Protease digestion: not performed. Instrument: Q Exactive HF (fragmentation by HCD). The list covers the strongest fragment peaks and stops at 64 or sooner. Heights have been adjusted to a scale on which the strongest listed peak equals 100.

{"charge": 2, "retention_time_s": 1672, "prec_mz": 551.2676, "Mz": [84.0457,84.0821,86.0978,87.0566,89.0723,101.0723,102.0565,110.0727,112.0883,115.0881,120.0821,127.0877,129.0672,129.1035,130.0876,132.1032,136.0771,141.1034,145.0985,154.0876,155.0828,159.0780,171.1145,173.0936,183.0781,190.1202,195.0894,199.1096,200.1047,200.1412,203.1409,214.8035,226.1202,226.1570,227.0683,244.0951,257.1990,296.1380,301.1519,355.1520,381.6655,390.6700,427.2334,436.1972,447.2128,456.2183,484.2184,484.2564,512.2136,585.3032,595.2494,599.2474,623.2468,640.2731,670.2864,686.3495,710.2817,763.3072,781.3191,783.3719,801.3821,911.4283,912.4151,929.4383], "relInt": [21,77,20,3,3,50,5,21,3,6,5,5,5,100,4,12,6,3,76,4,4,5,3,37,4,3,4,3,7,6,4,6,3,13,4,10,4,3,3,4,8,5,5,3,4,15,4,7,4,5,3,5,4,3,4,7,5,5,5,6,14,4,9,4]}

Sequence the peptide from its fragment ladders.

Charge 2+ and m/z 551.2676 put the neutral mass of the precursor at 1100.521 Da.

The y ladder begins at 19.018 (water plus a proton) and is read from the C-terminus:
y1 132.1032: +113.0854 = L/I
y2 203.1409: +71.0377 = A
y4 427.2334: +224.0925 = a gap that could be H + S
y5 484.2564: +57.0230 = G
y6 585.3032: +101.0468 = T
y7 686.3495: +101.0463 = T
y8 801.3821: +115.0326 = D
y9 929.4383: +128.0562 = Q
Final y -> MH+: 172.09 = a gap that could be A + T

b ladder, starting at 1.007 for a proton, read from the N-terminus:
b2 173.0936: +172.0863 = a gap that could be A + T
b3 301.1519: +128.0583 = Q

Partial sequence: [172.0863 Da]QDTTG[224.0925 Da]AL. L = Leu or Ile.

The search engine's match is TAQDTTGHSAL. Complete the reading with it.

- TA: calculated 172.085, observed 172.0863
- HS: calculated 224.091, observed 224.0925
Its calculated mass is 1100.510 Da, and the precursor gives 1100.521.

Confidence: very strong
Ion assignments:
y1 132.10
y2 203.14
y4 427.23
y5 484.26
y6 585.30
y7 686.35
y8 801.38
y9 929.44
b2 173.09
b3 301.15
y8-H2O 783.37
y9-H2O 911.43
y9-NH3 912.42
y9-H2O++ 456.22
b2-H2O 155.08
a2 145.10
internal TGH 296.14
immonium Q-NH3 84.05
immonium L/I 86.10
immonium Q 101.07
immonium H 110.07